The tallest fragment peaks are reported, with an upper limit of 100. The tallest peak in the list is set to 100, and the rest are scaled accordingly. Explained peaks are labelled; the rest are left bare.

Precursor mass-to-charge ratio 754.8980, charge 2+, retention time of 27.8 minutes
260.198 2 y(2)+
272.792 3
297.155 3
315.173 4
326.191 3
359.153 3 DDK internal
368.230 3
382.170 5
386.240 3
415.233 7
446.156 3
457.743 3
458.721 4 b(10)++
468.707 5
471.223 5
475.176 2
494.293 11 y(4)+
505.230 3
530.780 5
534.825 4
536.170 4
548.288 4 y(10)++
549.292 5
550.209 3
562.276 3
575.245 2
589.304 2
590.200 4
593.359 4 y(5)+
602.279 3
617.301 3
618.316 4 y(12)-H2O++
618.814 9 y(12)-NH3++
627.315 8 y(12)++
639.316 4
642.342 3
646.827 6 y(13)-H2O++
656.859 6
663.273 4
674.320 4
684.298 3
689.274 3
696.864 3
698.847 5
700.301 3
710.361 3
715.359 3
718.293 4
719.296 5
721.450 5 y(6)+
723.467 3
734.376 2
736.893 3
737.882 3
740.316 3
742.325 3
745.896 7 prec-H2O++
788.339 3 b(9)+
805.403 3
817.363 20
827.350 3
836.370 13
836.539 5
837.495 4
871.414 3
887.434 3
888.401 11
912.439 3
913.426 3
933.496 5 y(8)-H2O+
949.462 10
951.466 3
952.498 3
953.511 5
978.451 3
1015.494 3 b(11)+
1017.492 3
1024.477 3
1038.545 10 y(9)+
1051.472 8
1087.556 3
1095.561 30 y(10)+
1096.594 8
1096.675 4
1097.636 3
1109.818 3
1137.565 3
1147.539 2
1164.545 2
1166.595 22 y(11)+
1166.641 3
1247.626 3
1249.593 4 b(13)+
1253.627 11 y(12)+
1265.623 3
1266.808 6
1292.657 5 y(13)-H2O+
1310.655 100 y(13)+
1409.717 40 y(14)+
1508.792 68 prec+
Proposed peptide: VVGSAGSDDKVAYLK (confidence 99%)
Calculated monoisotopic mass: 1507.7882 Da
Matched intensity: 54%
Precursor neutral mass: 1507.781 Da

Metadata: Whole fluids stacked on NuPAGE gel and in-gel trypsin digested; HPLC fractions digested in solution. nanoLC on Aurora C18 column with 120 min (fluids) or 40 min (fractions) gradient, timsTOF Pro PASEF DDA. Proteins were subjected to digestion with trypsin. Instrument | timsTOF Pro.